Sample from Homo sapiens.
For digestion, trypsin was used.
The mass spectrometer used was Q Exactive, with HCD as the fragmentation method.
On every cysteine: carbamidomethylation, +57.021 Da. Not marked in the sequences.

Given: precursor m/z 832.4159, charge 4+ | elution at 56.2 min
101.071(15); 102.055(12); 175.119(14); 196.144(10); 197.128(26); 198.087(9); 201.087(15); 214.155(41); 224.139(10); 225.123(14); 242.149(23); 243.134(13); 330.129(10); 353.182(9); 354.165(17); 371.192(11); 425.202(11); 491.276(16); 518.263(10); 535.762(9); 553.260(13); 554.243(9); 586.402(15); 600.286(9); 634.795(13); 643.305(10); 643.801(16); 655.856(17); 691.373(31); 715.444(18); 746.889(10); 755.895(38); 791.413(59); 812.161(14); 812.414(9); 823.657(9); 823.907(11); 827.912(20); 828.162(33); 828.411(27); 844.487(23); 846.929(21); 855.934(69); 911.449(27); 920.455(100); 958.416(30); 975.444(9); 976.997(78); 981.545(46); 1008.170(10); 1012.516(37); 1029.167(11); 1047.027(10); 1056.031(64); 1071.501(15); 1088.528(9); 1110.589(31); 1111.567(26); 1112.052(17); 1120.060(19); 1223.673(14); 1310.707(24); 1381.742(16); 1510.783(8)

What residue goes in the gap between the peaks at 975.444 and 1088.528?
gap=113.084; residue=leucine or isoleucine (L/I); residue mass=113.084

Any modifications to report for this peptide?
Yes, report oxidation on M7.

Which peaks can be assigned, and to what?
175.119 y1, 586.402 y5, 715.444 y6, 844.487 y7, 981.545 y8, 491.276 y8++, 1110.589 y9, 1223.673 y10, 1310.707 y11, 655.856 y11++, 1381.742 y12, 691.373 y12++, 1510.783 y13, 755.895 y13++, 791.413 y14++, 855.934 y15++, 920.455 y16++, 976.997 y17++, 1012.516 y18++, 1056.031 y19++, 1120.060 y20++, 1029.167 y27+++, 242.149 b2, 371.192 b3, 975.444 b8, 1088.528 b9, 746.889 y13-H2O++, 846.929 y15-H2O++, 911.449 y16-H2O++, 1047.027 y19-H2O++, 224.139 b2-H2O, 225.123 b2-NH3, 353.182 b3-H2O, 354.165 b3-NH3, 425.202 b4-NH3, 553.260 b5-H2O, 554.243 b5-NH3, 958.416 b8-NH3, 1071.501 b9-NH3, 535.762 b9-H2O++, 600.286 b10-NH3++, 643.305 b11-H2O++, 643.801 b11-NH3++, 101.071 a1, 214.155 a2, 827.912 p-H2O++++, 828.162 p-NH3++++, 201.087 int. EA, 243.134 int. LE, 330.129 int. EAE, 518.263 int. KM(ox)EL, 102.055 imm E, 828.411 p-NH3++++ isotope

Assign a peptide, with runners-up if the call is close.
1. QLEAEKM(ox)ELQSALEEAEASLEHEEGKILR	0.99

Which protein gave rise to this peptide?
Myosin-7 (MYH7, P12883), residues 1532 to 1560.

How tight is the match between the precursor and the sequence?
m/z (calc) = 832.4160; error = -0.1 ppm.

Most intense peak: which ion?
The m/z 920.455 peak is y16++, meaning the last 16 residues (EEAEASLEHEEGKILR), charge 2+.

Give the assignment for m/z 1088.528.
Assignment for m/z 1088.528: b9, i.e. the first 9 residues (QLEAEKMEL), charge 1+.